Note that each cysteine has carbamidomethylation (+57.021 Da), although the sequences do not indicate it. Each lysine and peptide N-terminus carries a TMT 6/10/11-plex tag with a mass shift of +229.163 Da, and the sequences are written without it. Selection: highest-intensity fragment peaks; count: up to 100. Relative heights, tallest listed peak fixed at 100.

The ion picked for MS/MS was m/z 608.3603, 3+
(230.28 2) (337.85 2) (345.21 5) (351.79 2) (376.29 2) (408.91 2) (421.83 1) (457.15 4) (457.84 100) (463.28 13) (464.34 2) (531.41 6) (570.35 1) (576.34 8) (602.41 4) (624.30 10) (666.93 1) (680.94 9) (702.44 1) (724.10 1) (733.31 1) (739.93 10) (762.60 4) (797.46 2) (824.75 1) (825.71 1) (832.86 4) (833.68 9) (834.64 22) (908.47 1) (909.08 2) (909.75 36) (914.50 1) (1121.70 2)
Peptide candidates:
  DKPDFWISK (confidence 99%)
PTMs: only the fixed ones; Monoisotopic mass: 1822.0598 Da; Precursor error: -0.4 ppm; Protein: Actin-related protein 2 (PAPYR_10373, A0ABQ8U604); Position in protein: 379-387; Species: Paratrimastix pyriformis; Precursor neutral mass: 1822.059 Da; Order not fixed by the main ion series: P3-D4
Marked peaks: 457.84 is b4^2+ | 909.75 is y5 | 463.28 is y2 | 739.93 is y8^2+ | 624.30 is b6^2+ | 680.94 is b7^2+ | 576.34 is y3 | 531.41 is b5^2+ | 345.21 is b1 | 602.41 is p-H2O^3+ | 762.60 is y4 | 376.29 is y1 | 1121.70 is y7 | 464.34 is y2 M+1 | 914.50 is b4

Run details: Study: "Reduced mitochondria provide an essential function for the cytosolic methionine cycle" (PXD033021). The biological material was derived from Paratrimastix pyriformis. Experimental condition: material: cells; tmt channels: differential centrifugation subcellular fractions (LOPIT). Protease used: trypsin. Instrument = Orbitrap Fusion; fragmentation = CID. Fragment m/z values are accurate only to about 0.5.